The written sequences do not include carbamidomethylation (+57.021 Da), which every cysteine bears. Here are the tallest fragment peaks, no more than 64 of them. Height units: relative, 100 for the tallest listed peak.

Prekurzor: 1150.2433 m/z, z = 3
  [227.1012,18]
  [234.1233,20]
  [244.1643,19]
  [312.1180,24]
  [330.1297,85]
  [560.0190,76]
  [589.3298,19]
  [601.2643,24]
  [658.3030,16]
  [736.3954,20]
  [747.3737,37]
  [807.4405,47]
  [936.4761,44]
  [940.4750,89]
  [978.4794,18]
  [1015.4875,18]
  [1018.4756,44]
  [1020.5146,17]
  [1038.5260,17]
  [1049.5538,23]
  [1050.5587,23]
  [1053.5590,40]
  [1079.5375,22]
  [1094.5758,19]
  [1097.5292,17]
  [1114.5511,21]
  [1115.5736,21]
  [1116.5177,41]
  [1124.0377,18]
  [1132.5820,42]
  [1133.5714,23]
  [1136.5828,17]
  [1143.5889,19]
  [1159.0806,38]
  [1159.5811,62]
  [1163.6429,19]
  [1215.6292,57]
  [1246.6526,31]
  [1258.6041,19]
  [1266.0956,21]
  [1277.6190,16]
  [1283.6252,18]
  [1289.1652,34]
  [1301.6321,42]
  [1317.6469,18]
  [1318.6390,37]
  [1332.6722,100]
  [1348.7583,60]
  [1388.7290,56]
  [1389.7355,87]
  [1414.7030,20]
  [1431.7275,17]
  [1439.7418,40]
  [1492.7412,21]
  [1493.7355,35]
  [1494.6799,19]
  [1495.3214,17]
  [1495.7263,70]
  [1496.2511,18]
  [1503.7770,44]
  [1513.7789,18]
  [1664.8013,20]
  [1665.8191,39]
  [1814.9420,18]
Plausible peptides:
* EEAIQTLSFLCDLIESNHPVVIGPNNSNLPK, probability 0.90
Mods: only the fixed ones; Elemental formula: C151H242N40O50S; Calculated mass: 3447.7344 Da; Mass error: -7.6 ppm; Backbone bonds with an ion: 12 of 30; Source protein: Ran-binding protein 6 (RANBP6, O60518); Protein positions: 1015-1045; Protein's organism: Homo sapiens; Measured neutral mass: 3447.708 Da; Stretches of unproven order: E1-A3, T6-L7, C11-H18, P19-V21, P24-L29, P30-K31
Ion assignments: 244.1643 (y2) | 940.4750 (y9) | 1053.5590 (y10) | 1348.7583 (y13) | 1159.0806 (y21++) | 1215.6292 (y22++) | 1289.1652 (y23++) | 1332.6722 (y24++) | 1439.7418 (y26++) | 1503.7770 (y27++) | 330.1297 (b3) | 1132.5820 (b10) | 1283.6252 (b23++) | 312.1180 (b3-H2O) | 1115.5736 (b10-NH3) | 1159.5811 (y21++ isotope)

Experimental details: The biological material was derived from Homo sapiens. Sample conditions: strain: NB4; material: cells; medium: RPMI-1640; method: label-free nanoLC-MS/MS, Q Exactive, Top10 HCD. The digest was prepared with trypsin. Fragmentation mode: HCD.